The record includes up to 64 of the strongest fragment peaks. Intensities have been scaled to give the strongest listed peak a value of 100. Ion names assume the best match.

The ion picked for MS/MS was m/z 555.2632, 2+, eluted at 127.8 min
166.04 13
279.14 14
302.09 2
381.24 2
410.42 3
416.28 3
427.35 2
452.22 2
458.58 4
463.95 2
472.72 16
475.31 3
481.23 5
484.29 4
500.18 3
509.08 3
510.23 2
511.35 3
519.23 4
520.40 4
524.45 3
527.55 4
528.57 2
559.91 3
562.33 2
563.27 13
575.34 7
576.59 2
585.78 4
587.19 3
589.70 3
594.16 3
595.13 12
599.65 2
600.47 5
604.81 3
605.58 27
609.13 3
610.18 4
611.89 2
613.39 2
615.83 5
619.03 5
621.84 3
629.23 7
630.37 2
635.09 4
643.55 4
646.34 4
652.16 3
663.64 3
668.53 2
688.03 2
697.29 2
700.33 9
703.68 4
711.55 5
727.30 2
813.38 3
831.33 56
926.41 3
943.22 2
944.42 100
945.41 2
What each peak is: {"166.04": "y1 +F", "279.14": "y2 +L", "481.23": "y4 +AM", "610.18": "y5 +E", "500.18": "b5", "629.23": "b6 +E", "700.33": "b7 +A", "831.33": "b8 +M", "944.42": "b9 +L", "381.24": "b4-H2O", "813.38": "b8-H2O", "926.41": "b9-H2O", "630.37": "b6 iso1", "945.41": "b9 iso1"}
Best hit: DPSVTEAMLF
Assignment confidence: 99%
Competing matches: none in contention
Modifications: none | Molecular formula: C49H76N10O17S | Bond coverage: 5 of 9 | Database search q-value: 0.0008 | From protein: Polyadenylate-binding protein, cytoplasmic and nuclear (pab1, P31209) | Residues: 88-97 | Organism: Schizosaccharomyces pombe | Observed mass: 1108.512 Da | Termini: one end was not made by the enzyme

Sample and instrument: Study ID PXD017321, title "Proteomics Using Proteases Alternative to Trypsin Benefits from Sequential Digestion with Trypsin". The sample analysed here came from Schizosaccharomyces pombe OY26. Sample details: strain: oy26; material: whole cell lysate; extract: in-gel digest with AspN. Cleaved with Asp-N. How were the spectra acquired? On LTQ Orbitrap Elite, using CID. The fragment scans are low resolution (about ±0.5 m/z).